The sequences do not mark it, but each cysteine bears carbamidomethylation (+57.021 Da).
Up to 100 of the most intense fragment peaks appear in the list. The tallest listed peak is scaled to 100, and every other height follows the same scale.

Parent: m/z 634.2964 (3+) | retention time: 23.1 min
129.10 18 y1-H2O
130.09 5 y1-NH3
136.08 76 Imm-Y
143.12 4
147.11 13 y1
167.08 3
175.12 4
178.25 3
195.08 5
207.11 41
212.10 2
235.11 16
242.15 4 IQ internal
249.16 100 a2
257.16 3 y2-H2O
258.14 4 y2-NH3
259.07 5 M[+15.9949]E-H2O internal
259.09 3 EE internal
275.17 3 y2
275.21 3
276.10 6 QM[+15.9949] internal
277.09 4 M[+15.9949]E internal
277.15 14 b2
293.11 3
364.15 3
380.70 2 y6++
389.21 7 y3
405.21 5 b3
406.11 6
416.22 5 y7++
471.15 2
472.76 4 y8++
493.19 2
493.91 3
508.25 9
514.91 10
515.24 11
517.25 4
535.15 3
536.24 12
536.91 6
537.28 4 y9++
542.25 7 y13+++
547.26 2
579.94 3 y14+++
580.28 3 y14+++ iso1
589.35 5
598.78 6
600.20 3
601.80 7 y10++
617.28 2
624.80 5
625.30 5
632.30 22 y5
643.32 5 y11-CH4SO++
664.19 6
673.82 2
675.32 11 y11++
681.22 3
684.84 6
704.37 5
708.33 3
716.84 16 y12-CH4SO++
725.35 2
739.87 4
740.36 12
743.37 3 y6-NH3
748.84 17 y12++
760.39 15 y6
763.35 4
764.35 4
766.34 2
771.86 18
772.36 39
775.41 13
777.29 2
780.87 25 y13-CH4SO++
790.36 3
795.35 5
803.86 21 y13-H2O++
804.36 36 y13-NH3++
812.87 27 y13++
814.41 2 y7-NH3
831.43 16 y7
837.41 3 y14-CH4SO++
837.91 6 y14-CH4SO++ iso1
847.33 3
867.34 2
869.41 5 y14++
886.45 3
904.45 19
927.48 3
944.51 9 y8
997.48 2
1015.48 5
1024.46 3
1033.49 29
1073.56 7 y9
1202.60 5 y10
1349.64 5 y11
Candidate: YIQM[+15.9949]M[+15.9949]EELAKNENQK
Confidence: 99%
Error: -1.7 ppm
Matched intensity: 59%
Backbone bonds with an ion: 13 of 14
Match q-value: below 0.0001
Measured neutral mass: 1899.867 Da

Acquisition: organism=Prevotella intermedia ATCC 25611 = DSM 20706. Recorded for this sample: strain: ATCC 25611. Cleaved with trypsin. The peptides were measured on Orbitrap Fusion Lumos.